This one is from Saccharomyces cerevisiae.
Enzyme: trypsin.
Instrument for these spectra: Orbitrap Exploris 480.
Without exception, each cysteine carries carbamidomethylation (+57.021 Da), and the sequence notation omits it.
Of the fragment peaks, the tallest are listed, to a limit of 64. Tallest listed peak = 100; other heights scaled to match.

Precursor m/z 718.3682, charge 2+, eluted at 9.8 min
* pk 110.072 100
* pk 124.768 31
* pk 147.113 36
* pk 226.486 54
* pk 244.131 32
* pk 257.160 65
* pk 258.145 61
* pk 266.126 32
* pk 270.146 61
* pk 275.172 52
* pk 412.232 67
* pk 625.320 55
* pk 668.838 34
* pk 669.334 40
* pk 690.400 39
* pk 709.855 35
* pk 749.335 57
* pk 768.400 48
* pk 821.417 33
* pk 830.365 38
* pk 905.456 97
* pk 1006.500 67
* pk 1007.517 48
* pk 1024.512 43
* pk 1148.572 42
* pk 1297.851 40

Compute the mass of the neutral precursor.
1434.722 Da, calculated as (m/z − 1.00728) × 2.

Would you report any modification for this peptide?
None.

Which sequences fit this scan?
VSTAATHENIHQK
P(correct): 0.99

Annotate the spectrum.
{"110.072": "imm H", "147.113": "y1", "244.131": "internal TAA", "257.160": "y2-H2O", "258.145": "y2-NH3", "266.126": "internal HQ", "270.146": "b3-H2O", "275.172": "y2", "412.232": "y3", "625.320": "y11^2+", "668.838": "y12^2+", "669.334": "y12^2+ isotope", "709.855": "p-NH3^2+", "768.400": "y6", "905.456": "y7", "1006.500": "y8", "1024.512": "b10", "1148.572": "y10"}